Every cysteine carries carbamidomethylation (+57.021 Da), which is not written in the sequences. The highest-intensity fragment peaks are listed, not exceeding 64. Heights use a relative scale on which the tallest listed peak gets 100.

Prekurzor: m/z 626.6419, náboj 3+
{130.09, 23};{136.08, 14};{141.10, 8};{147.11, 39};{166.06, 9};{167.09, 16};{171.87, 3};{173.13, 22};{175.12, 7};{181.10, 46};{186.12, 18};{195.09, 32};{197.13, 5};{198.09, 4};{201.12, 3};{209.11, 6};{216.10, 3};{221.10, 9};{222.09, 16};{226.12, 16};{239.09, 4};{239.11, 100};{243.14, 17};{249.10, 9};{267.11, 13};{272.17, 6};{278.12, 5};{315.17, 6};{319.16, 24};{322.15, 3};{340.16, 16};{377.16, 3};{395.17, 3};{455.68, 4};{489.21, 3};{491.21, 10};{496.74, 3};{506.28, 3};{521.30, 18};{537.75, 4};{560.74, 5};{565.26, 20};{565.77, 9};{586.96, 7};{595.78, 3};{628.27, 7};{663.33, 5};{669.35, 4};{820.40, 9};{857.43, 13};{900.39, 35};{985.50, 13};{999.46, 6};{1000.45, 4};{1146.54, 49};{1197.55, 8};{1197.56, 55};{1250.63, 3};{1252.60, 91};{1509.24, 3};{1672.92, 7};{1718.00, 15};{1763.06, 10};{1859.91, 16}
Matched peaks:
y1 +K 147.11
y3 +GD 319.16
y5 +GD 491.21
y6 +H 628.27
y9 +GSQ 900.39
y10 +V 999.46
y12 +PT 1197.55
y13 2+ +K 663.33
y16 2+ +TVN 820.40
b2 +TH 239.11
b3 +T 340.16
b12 1250.63
y1-NH3 130.09
b2-H2O 221.10
b3-H2O 322.15
int TVN 315.17
Peptide call: THTVNKPTVGSQHGDGDK
Chance of being right: 0.99
Mods: none
Elemental formula: C77H124N26O29
Calculated monoisotopic mass: 1876.9028 Da
Precursor mass error: +0.6 ppm
Share of listed intensity explained: 32%
Cleavages seen: 10 of 17
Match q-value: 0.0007
Protein's organism: Mus musculus
Neutral mass: 1876.904 Da

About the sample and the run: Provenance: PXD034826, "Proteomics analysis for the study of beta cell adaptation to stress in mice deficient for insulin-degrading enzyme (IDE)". Organism of origin: Mus musculus. The study asks how deficiency of insulin-degrading enzyme (IDE) affects protein homeostasis and the unfolded protein response in pancreatic beta cells. Islets from three IDE knockout and three wild-type non-obese diabetic (NOD) mice were compared by label-free proteomics, each sample injected three times. Enzyme used for proteolysis: trypsin. What were the spectra measured on? timsTOF. These are deconvoluted peaks, so an ion of higher charge, the precursor included, can appear at its 1+ m/z.